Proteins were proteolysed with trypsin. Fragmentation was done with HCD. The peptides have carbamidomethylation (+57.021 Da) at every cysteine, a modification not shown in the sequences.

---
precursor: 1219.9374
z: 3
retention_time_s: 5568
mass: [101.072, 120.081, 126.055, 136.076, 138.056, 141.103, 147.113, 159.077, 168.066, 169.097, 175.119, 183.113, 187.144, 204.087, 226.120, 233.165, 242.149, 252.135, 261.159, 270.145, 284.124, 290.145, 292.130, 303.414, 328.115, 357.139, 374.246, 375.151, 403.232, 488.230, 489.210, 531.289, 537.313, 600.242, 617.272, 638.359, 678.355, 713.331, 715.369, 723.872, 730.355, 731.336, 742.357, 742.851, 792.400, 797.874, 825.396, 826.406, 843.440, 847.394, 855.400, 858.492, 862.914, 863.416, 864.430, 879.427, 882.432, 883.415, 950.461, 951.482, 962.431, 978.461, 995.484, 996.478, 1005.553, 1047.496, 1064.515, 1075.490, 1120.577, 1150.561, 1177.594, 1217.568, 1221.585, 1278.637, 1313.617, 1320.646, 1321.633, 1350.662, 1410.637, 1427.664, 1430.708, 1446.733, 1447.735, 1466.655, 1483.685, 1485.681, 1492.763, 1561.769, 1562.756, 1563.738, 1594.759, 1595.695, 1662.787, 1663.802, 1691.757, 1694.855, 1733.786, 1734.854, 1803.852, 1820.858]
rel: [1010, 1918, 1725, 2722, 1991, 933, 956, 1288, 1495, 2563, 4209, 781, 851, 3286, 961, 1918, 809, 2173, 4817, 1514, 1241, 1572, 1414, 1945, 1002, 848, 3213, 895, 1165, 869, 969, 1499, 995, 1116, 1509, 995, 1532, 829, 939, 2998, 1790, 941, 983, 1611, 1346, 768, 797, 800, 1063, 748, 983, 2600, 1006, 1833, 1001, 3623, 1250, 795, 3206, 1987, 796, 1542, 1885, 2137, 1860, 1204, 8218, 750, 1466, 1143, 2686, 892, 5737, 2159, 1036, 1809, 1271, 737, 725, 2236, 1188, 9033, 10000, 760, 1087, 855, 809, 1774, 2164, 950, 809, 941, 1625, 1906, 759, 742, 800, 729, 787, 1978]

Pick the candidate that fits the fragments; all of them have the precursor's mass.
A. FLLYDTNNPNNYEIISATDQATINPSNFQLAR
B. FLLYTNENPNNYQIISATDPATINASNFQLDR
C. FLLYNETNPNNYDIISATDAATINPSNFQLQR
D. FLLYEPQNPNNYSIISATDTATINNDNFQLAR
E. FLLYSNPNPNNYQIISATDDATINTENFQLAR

Option B, FLLYTNENPNNYQIISATDPATINASNFQLDR.

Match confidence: very strong, 99%
Fragment annotation:
ion	m/z
y13 13C	1447.74
y13	1446.73
y9	1064.52
b2	261.16
y1	175.12
y7	879.43
b3	374.25
y8	950.46
y13 2+	723.87
immonium Y	136.08
y10	1177.59
internal PA	169.10
internal PAT-H2O	252.14
y11	1278.64
y17	1820.86
immonium F	120.08
a2	233.17
y15 13C	1663.80
b8	995.48
b7-H2O	863.42
b11	1320.65
internal PNNYQI	730.36
y14	1561.77
y15	1662.79
y2	290.15
b8-NH3	978.46
y5	678.36
internal PAT	270.15
internal PNNYQ	617.27
y4	531.29
internal YQ	292.13
y6	792.40
internal SA	159.08
internal DPA	284.12
y9-NH3	1047.50
y3	403.23
b12	1483.69
immonium Q	101.07
b7-NH3	864.43
b4	537.31
b5	638.36
internal PNNY	489.21
y13-NH3 2+	715.37
internal PA-CO	141.10
internal SATD	375.15
internal QI	242.15
y17-NH3	1803.85
b12-NH3	1466.66
b9-NH3	1075.49